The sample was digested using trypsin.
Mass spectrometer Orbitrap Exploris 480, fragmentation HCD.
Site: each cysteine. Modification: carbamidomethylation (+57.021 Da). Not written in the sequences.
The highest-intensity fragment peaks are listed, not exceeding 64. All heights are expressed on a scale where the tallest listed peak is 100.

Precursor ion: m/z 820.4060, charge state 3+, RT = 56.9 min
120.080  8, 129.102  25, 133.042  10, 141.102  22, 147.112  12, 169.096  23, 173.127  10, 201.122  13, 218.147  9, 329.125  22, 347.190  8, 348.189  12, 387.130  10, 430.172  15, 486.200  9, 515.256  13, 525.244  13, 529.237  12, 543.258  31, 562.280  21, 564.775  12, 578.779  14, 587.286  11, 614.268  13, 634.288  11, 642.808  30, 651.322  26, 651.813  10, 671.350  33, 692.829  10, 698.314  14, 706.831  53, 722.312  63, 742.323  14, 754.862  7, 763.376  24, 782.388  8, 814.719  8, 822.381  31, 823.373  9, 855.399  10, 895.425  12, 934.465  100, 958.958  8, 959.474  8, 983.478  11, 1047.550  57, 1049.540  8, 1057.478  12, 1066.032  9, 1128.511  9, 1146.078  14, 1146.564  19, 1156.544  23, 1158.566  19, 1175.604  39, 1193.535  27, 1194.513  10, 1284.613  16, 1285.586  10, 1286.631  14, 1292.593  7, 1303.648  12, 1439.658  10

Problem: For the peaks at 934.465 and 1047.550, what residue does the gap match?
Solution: They sit 113.085 apart, and that matches leucine or isoleucine (L/I) (residue mass 113.084).

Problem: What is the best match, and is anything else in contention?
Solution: PACTLKPECVQQLLVCSQEAK
Posterior probability: 0.99

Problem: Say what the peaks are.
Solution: {"y1-H2O": 129.102, "imm. C(cam)": 133.042, "a2": 141.102, "y1": 147.112, "b2": 169.096, "y2-NH3": 201.122, "y2": 218.147, "b3": 329.125, "y3": 347.190, "PEC internal": 387.130, "b4": 430.172, "PECV internal": 486.200, "b5-H2O": 525.244, "b9++": 529.237, "b5": 543.258, "y5": 562.280, "b10++": 578.779, "b11-NH3++": 634.288, "b11++": 642.808, "b6": 671.350, "b12-NH3++": 698.314, "b12++": 706.831, "y6": 722.312, "b13-NH3++": 754.862, "b13++": 763.376, "p-NH3+++": 814.719, "y8": 934.465, "y9": 1047.550, "b9": 1057.478, "y18++": 1066.032, "y19++": 1146.078, "b10": 1156.544, "y10-NH3": 1158.566, "y10": 1175.604, "b11": 1284.613, "y11-NH3": 1286.631, "y11": 1303.648}

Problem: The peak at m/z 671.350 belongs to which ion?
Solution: m/z 671.350 represents b6, namely the first 6 residues (PACTLK), charge 1+.

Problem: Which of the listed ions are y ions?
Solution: y1, y2, y3, y5, y6, y8, y9, y10, y11, y18 and y19.